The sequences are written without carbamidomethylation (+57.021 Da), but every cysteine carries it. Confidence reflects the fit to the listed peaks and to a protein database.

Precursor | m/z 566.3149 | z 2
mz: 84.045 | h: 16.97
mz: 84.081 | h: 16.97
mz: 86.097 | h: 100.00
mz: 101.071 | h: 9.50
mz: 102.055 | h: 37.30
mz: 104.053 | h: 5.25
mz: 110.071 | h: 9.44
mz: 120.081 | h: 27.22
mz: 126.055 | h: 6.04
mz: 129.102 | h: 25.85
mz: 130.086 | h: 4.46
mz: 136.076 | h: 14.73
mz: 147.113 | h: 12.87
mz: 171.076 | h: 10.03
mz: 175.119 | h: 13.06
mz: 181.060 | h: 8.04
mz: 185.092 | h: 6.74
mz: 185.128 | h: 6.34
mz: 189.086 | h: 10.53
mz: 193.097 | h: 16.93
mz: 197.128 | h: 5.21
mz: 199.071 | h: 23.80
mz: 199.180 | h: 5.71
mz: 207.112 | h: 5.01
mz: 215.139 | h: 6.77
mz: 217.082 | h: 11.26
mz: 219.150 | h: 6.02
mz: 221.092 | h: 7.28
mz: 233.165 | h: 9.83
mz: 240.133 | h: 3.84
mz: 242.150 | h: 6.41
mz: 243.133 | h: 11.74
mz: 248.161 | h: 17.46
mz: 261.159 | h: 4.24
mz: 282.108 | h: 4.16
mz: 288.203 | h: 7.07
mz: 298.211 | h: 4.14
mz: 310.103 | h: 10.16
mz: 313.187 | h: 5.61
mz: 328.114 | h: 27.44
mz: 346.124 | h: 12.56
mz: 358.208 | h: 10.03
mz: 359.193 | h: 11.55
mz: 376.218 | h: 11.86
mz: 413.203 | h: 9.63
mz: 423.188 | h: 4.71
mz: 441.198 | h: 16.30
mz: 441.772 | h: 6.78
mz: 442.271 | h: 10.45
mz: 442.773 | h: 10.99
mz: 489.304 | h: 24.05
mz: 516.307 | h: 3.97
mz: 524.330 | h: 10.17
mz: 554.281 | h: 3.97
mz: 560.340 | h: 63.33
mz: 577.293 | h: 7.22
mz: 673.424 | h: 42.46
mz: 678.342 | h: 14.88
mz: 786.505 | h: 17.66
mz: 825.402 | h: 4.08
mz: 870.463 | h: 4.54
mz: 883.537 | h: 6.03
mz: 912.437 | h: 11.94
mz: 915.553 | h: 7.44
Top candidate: ESELLALQTK (more likely than not, 80%); DTELLALQTK (less likely, 15%)
Assignments (top candidate): y1 (147.11), y2 (248.16), y3 (376.22), y4 (489.30), y5 (560.34), y6 (673.42), y7 (786.51), y8 (915.55), b2 (217.08), b3 (346.12), y1-H2O (129.10), y1-NH3 (130.09), y3-H2O (358.21), y3-NH3 (359.19), b2-H2O (199.07), b3-H2O (328.11), b4-H2O (441.20), b5-H2O (554.28), a1 (102.06), a2 (189.09), LA internal (185.13), EL-CO internal (215.14), LQ internal (242.15), EL internal (243.13), LLA internal (298.21), ALQ internal (313.19), E-H2O immonium (84.05), K-NH3 immonium (84.08), L/I immonium (86.10), Q immonium (101.07)

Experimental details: Source organism: Mus musculus. Recorded for this sample: material: whole brain lysate immunoprecipitate; treatment: control IgG IP; extract: gel plug in-gel tryptic digest. The digest was prepared with trypsin. Acquisition details: instrument Q Exactive Plus, fragmentation HCD.